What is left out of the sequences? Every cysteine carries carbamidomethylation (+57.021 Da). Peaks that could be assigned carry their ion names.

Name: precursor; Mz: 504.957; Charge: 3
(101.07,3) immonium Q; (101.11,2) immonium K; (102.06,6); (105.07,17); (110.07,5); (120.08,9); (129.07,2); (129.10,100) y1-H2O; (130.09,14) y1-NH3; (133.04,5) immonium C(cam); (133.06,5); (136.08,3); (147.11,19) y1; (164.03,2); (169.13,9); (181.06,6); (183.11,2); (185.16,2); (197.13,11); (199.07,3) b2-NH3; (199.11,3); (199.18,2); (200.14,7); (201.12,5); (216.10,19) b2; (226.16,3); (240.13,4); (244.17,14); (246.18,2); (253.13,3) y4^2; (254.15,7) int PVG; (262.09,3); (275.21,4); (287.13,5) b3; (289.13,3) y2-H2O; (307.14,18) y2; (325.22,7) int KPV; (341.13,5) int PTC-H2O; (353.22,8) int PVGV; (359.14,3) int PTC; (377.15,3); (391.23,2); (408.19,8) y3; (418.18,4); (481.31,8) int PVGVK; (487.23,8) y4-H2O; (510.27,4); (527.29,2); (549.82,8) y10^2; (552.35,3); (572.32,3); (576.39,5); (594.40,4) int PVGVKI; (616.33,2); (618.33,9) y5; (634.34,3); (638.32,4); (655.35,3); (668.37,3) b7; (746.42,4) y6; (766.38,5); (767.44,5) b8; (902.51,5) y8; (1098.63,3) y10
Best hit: SQAKPVGVKIPTCK, 0.99
Modifications: only the fixed ones
Calculated mass: 1511.8494 Da
Share of listed intensity explained: 63%
Bonds covered: 11 of 13
Source protein: Activator of 90 kDa heat shock protein ATPase homolog 1 (Ahsa1, Q8BK64)
Position in protein: 195-208
Protein's organism: Mus musculus
Observed mass: 1511.849 Da
Order not shown by the fragments: S1-Q2, P5-V6

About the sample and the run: In terms of species, the sample is from Mus musculus. Sample details: fraction: SAX fraction pH 11. Proteolysis: trypsin. Acquired with HCD fragmentation.